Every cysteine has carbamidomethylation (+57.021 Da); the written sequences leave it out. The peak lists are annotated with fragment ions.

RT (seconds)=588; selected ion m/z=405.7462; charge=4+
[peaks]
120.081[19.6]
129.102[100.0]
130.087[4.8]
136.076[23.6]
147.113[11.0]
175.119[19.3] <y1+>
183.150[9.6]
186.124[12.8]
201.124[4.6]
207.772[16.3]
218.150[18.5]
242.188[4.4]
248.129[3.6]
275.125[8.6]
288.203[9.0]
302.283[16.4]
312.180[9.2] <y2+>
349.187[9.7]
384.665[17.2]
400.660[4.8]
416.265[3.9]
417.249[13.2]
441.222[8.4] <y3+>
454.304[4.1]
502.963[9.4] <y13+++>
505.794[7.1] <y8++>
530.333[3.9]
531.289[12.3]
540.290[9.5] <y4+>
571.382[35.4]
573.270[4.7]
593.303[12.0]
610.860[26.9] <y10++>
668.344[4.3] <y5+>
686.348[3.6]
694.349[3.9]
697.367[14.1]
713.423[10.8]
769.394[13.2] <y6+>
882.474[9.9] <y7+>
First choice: ITGKPIKLTQVEHR (99%)
PTMs: none
Calculated monoisotopic mass: 1618.9519 Da
Error: +2.4 ppm
Share of listed intensity explained: 22%
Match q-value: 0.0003
Precursor neutral mass: 1618.956 Da
Residues whose order the peaks leave open: T2-K4, P5-I6

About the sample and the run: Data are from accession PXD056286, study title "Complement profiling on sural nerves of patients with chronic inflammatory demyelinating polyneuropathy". The sample was sourced from Homo sapiens. Sample details: material: sural nerve. The digestion used trypsin. The instrument was Q Exactive HF, and the fragmentation method was HCD.